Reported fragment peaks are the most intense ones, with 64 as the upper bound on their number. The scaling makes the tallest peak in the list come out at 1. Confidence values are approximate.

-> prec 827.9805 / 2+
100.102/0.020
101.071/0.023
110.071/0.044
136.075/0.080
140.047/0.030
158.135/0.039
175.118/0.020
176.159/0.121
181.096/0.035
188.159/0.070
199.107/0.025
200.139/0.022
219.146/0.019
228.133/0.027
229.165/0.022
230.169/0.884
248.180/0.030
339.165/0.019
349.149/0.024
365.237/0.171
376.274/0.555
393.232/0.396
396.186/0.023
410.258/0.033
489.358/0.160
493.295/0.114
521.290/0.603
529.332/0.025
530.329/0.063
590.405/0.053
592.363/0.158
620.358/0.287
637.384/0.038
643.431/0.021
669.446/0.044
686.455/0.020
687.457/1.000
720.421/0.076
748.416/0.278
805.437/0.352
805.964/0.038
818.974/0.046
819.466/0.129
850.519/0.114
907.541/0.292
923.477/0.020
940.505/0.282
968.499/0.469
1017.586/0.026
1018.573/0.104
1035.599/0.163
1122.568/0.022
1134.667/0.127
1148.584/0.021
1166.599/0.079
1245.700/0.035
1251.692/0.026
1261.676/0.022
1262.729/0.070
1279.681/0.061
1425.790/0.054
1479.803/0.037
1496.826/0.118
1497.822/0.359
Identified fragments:
101.07 imm Q
136.08 imm Y
181.10 int PT-18
199.11 int PT
200.14 int QV-28
228.13 int QV
230.17 whole tag
349.15 int QGY
365.24 a1
376.27 y1
393.23 b1
489.36 y2
493.30 a2
521.29 b2
590.41 y3
592.36 a3
620.36 b3
669.45 y4-18
687.46 y4
720.42 a4
748.42 b4
805.44 b5
818.97 p-18(2+)
819.47 p-17(2+)
850.52 y5
907.54 y6
940.51 a6
968.50 b6
1017.59 y7-18
1018.57 y7-17
1035.60 y7
1134.67 y8
1148.58 b8-18
1166.60 b8
1245.70 y9-17
1251.69 a9
1261.68 b9-18
1262.73 y9
1279.68 b9
Ranked matches:
  [TMT6plex]-YQVQGYPTIK[TMT6plex] - 0.99
Mods: a TMT 6/10/11-plex tag on the N-terminus and a TMT 6/10/11-plex tag on K10 | Formula: C72[13C]8H125N15[15N]2O20 | Precursor error: -1.9 ppm | Bond coverage: 9 of 9 | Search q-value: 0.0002 | Protein: protein disulfide-isomerase (NEMVEDRAFT_v1g117546, A7SGL1) | Precursor neutral mass: 1653.946 Da | Order taken from the database: none

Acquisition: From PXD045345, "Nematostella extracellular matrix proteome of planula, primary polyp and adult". Organism(s): Nematostella vectensis. Sample details: material: decellularized mesoglea (extracellular matrix). Proteolytic enzyme: trypsin. Instrument | Q Exactive.